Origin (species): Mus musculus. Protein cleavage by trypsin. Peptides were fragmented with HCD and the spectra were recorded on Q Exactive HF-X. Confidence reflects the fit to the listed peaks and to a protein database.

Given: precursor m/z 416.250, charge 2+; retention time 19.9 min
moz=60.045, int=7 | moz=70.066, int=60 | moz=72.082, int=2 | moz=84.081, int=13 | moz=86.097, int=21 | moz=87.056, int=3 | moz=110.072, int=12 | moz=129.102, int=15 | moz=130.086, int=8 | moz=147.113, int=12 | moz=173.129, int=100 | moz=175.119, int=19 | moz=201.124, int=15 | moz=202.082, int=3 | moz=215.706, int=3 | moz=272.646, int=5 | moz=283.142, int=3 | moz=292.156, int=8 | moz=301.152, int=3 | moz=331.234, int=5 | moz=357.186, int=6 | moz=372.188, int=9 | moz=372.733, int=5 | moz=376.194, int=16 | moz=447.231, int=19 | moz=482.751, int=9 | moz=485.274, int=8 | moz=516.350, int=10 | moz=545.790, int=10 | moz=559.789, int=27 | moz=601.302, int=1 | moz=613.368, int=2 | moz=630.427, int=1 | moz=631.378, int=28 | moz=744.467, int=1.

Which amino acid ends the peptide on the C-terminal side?
Lysine (K)

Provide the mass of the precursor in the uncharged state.
The expression (m/z − 1.00728) × 2 evaluates to 830.485 Da.

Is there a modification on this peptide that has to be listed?
No.

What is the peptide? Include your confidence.
SLDGKAIK
How sure: 99%

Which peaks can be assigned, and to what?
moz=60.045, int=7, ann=a1 | moz=70.066, int=60, ann=none | moz=72.082, int=2, ann=none | moz=84.081, int=13, ann=Imm-K-NH3 | moz=86.097, int=21, ann=Imm-L/I | moz=87.056, int=3, ann=none | moz=110.072, int=12, ann=none | moz=129.102, int=15, ann=y1-H2O | moz=130.086, int=8, ann=y1-NH3 | moz=147.113, int=12, ann=y1 | moz=173.129, int=100, ann=a2 | moz=175.119, int=19, ann=none | moz=201.124, int=15, ann=b2 | moz=202.082, int=3, ann=none | moz=215.706, int=3, ann=none | moz=272.646, int=5, ann=none | moz=283.142, int=3, ann=none | moz=292.156, int=8, ann=none | moz=301.152, int=3, ann=internal DGK | moz=331.234, int=5, ann=y3 | moz=357.186, int=6, ann=none | moz=372.188, int=9, ann=internal DGKA | moz=372.733, int=5, ann=y7++ | moz=376.194, int=16, ann=none | moz=447.231, int=19, ann=none | moz=482.751, int=9, ann=none | moz=485.274, int=8, ann=none | moz=516.350, int=10, ann=y5 | moz=545.790, int=10, ann=none | moz=559.789, int=27, ann=none | moz=601.302, int=1, ann=none | moz=613.368, int=2, ann=y6-H2O | moz=630.427, int=1, ann=none | moz=631.378, int=28, ann=y6 | moz=744.467, int=1, ann=y7.